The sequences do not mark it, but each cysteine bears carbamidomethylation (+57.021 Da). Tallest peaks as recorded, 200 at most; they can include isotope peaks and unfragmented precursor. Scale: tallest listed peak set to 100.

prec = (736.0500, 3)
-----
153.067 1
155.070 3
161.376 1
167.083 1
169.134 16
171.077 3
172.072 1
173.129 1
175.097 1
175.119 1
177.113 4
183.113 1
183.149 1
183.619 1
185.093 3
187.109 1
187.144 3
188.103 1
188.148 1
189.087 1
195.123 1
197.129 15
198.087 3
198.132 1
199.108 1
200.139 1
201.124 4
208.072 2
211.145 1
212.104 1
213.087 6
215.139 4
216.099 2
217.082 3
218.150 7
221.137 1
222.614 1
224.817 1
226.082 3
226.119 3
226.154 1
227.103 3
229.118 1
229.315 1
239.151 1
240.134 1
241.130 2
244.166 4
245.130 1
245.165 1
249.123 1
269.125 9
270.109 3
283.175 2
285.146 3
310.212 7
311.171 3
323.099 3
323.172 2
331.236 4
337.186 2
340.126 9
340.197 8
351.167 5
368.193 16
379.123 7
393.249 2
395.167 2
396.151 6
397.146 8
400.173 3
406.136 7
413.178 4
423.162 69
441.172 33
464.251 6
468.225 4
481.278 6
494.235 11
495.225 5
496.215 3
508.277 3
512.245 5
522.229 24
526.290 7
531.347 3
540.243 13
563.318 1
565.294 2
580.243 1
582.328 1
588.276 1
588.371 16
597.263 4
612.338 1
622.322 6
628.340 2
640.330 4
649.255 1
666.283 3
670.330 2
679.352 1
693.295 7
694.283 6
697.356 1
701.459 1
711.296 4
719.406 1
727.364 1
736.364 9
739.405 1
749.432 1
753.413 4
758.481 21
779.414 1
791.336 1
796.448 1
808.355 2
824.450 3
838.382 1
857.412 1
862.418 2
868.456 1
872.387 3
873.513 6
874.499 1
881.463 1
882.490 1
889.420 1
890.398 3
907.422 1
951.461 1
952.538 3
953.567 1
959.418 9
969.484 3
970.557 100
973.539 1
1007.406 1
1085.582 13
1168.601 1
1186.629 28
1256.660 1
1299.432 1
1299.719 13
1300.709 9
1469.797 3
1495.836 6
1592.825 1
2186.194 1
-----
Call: [Gln->pyro-Glu]-QNNTVGNPVITDPDGLGSLIAK
Confidence: 0.99
Competing matches: -
Modified residues: cyclisation to pyroglutamate on the N-terminus | Theoretical neutral mass: 2205.1277 Da | Mass error: +0.2 ppm | Share of listed intensity explained: 70% | Order not shown by the fragments: Q1-N2, S18-L19, A21-K22
Fragment ions:
169.134 → int. PV-CO
172.072 → int. GN
185.093 → int. DP-CO
187.144 → int. IT-CO
188.103 → int. NT-CO
188.148 → int. IT-CO M+1
189.087 → int. TD-CO
197.129 → int. PV
198.087 → a_2
198.132 → int. PV M+1
200.139 → y_2-H2O
201.124 → y_2-NH3
208.072 → b_2-H2O
212.104 → int. NP
213.087 → int. DP
215.139 → int. IT
216.099 → int. NT
217.082 → int. TD
218.150 → y_2
226.082 → b_2
269.125 → int. GNP
270.109 → int. PDG
310.212 → int. PVI
311.171 → int. NPV
323.099 → b_3-NH3
331.236 → y_3
340.126 → b_3
368.193 → int. VGNP
413.178 → a_4
423.162 → b_4-H2O
441.172 → b_4
512.245 → a_5
522.229 → b_5-H2O
526.290 → int. PVITD
531.347 → y_5
540.243 → b_5
580.243 → b_6-NH3
588.371 → y_6
597.263 → b_6
693.295 → b_7-H2O
694.283 → b_7-NH3
701.459 → y_7
711.296 → b_7
739.405 → y_15-H2O^2+
758.481 → y_8
791.336 → b_8-NH3
796.448 → y_16-H2O^2+
808.355 → b_8
873.513 → y_9
889.420 → b_9-H2O
890.398 → b_9-NH3
907.422 → b_9
952.538 → y_10-H2O
970.557 → y_10
1085.582 → y_11
1186.629 → y_12
1299.719 → y_13
1495.836 → y_15

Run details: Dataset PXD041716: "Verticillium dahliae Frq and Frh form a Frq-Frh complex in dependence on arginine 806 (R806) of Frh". The sample under study is from Verticillium dahliae JR2. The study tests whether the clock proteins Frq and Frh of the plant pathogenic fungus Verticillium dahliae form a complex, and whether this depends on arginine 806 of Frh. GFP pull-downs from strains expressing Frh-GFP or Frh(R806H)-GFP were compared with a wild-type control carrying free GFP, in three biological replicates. Conditions of this sample: strain: JR2; material: mycelium; medium: simulated xylem medium; time: 2 days; extract: GFP pull-down eluate. Enzymatic digestion was performed using trypsin. Data were collected on Q Exactive HF. Note that fragments of known charge are reported as if singly charged.